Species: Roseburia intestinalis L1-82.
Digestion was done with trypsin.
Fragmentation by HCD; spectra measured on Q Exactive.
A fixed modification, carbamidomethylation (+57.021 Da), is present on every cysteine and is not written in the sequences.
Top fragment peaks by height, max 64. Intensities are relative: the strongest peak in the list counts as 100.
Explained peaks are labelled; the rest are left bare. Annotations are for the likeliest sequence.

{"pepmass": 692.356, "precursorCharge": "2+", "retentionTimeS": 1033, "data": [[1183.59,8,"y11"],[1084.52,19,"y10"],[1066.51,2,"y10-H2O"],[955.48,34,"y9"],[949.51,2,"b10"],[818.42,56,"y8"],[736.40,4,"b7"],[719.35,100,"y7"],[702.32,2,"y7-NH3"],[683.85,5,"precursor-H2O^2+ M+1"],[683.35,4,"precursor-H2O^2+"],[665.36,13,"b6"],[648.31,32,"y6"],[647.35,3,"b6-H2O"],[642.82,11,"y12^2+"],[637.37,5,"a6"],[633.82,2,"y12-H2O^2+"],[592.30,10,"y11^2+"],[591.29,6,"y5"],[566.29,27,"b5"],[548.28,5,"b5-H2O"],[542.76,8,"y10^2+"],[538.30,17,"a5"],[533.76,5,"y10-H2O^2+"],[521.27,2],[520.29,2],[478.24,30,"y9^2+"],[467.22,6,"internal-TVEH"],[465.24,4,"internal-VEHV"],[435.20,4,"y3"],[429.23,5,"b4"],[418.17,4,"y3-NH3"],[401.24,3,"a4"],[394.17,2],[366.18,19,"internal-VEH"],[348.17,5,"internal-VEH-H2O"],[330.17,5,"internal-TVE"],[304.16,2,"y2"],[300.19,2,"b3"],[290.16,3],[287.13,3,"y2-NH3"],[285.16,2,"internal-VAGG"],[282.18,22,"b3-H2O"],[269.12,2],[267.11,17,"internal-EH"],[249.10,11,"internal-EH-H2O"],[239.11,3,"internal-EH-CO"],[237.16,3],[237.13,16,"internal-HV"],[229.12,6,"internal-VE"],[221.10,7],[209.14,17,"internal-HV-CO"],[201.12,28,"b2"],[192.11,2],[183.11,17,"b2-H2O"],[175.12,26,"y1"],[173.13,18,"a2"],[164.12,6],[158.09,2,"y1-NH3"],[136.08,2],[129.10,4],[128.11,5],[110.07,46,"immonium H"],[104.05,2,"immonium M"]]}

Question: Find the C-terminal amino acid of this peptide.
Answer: Arginine (R)

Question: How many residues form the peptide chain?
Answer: A total of 13 residues.

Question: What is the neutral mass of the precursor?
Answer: 1382.697 Da, obtained as 2 × (m/z − 1.00728).

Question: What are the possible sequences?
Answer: VTVEHVAGGVMER
Match confidence: 99%

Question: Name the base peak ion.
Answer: The signal at m/z 719.35 is annotated y7: the last 7 residues (AGGVMER), charge 1+.

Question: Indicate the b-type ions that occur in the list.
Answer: b2, b3, b4, b5, b6, b7 and b10.

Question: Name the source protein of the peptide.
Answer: Membrane-associated protease 1 (RIL182_02785, C7GEE9), residues 82 to 94.

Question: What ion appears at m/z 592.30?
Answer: m/z 592.30 is assigned as y11^2+, that is, the last 11 residues (VEHVAGGVMER), charge 2+.